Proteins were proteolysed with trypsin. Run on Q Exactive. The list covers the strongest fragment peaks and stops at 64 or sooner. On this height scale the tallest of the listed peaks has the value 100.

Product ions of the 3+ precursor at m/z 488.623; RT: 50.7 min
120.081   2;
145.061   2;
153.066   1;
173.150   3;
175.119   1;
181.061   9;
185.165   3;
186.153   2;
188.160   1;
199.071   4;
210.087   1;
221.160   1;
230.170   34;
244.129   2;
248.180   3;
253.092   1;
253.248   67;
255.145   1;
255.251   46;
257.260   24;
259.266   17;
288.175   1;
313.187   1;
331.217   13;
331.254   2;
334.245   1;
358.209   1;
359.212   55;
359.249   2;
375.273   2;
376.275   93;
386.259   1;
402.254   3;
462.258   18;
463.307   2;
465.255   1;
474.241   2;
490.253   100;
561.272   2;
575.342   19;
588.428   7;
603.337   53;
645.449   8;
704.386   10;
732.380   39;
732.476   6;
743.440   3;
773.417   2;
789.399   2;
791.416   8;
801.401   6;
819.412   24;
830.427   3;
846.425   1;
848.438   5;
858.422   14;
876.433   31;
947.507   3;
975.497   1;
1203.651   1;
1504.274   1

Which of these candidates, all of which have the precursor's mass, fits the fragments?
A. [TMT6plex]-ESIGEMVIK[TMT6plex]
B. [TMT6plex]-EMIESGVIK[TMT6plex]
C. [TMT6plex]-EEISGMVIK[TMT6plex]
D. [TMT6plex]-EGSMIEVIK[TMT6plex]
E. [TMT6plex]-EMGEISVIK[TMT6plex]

Answer: B

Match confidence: secure, 99%
Ions assigned: 145.06 (int(SG)) | 230.17 (intact tag) | 244.13 (int(SGV)) | 331.22 (a1) | 359.21 (b1) | 359.25 (y1-NH3) | 376.28 (y1) | 462.26 (a2) | 490.25 (b2) | 575.34 (a3) | 588.43 (y3) | 603.34 (b3) | 645.45 (y4) | 704.39 (a4) | 732.38 (b4) | 732.48 (y5) | 791.42 (a5) | 801.40 (b5-H2O) | 819.41 (b5) | 848.44 (a6) | 858.42 (b6-H2O) | 876.43 (b6) | 947.51 (a7) | 975.50 (b7)